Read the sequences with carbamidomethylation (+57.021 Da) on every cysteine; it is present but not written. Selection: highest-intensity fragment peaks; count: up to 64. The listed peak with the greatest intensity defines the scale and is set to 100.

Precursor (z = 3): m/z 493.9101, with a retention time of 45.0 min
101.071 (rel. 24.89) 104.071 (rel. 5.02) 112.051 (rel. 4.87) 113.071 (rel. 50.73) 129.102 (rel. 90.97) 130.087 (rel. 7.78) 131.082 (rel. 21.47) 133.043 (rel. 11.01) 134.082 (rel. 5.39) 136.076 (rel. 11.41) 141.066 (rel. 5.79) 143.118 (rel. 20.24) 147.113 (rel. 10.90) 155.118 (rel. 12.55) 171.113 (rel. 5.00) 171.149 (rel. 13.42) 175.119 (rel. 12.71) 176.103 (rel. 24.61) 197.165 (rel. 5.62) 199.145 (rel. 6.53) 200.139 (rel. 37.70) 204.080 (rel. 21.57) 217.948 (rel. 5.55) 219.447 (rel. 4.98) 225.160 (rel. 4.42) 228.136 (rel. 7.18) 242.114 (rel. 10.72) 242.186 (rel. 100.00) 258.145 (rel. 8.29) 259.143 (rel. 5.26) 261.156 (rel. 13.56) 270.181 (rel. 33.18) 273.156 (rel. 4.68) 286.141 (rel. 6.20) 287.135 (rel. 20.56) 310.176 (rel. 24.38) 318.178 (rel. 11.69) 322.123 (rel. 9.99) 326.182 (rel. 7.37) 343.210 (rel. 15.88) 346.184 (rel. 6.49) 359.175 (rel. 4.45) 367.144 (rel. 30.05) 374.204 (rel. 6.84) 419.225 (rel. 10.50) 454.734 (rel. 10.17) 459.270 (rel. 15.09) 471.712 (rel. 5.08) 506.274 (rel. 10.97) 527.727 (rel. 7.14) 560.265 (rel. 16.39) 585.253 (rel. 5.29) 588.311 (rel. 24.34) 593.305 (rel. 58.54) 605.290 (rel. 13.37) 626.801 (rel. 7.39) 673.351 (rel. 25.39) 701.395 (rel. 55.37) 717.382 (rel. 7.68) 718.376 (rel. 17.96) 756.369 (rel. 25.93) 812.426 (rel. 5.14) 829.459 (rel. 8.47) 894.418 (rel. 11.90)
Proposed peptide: unassigned
Precursor neutral mass: 1478.708 Da

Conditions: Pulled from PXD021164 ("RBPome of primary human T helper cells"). The specimen is from Homo sapiens. Sample conditions: material: CD4+ T helper cells (TH0 culture); treatment: UV crosslinking; extract: oligo-dT RNA interactome capture eluate, RNase treated. Proteolysis was carried out with trypsin. Precursors were fragmented using HCD; instrument: Q Exactive HF.